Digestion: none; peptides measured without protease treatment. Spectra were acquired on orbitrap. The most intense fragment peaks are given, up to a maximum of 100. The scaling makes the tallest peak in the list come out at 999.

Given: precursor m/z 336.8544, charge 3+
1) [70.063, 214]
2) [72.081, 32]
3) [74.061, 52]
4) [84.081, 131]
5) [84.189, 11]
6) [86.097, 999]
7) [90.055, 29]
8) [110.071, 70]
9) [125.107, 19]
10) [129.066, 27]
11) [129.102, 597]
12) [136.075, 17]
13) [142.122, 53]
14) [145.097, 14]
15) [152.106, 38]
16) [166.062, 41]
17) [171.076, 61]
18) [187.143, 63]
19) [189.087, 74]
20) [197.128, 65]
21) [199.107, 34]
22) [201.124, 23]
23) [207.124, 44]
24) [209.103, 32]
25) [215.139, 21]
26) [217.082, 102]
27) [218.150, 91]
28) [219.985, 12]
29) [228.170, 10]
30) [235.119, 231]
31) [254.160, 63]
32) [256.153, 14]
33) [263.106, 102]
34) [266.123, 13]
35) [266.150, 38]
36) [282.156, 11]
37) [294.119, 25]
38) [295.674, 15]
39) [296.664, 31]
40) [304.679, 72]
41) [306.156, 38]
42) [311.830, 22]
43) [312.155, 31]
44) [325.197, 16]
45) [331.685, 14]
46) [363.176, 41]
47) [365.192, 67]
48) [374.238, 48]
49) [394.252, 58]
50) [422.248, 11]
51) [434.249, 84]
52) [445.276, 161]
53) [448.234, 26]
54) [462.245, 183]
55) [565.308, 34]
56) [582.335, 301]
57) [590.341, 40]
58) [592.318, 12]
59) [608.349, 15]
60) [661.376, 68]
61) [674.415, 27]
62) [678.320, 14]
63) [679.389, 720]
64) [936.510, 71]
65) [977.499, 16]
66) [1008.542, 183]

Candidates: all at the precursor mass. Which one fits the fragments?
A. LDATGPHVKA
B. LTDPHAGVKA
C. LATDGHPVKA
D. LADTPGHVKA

Option B: LTDPHAGVKA.

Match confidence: 0.99
Fragment ions: 70.063 (immonium P); 72.081 (immonium V); 74.061 (immonium T); 84.081 (immonium K-NH3); 86.097 (immonium L/I); 90.055 (y1+); 110.071 (immonium H); 129.066 (internal-AG); 187.143 (a2+); 189.087 (internal-TD-CO); 197.128 (b2-H2O+); 201.124 (y2-NH3+); 207.124 (internal-PH-CO); 209.103 (internal-HA); 215.139 (b2+); 217.082 (internal-TD); 218.150 (y2+); 228.170 (internal-VK); 235.119 (internal-PH); 266.123 (internal-HAG); 306.156 (internal-PHA); 312.155 (b3-H2O+); 331.685 (y7-NH3++); 363.176 (internal-PHAG); 365.192 (internal-HAGV); 374.238 (y4+); 445.276 (y5+); 448.234 (y9++); 462.245 (internal-PHAGV); 565.308 (y6-NH3+); 582.335 (y6+); 590.341 (internal-PHAGVK); 679.389 (y7+); 1008.542 (precursor+)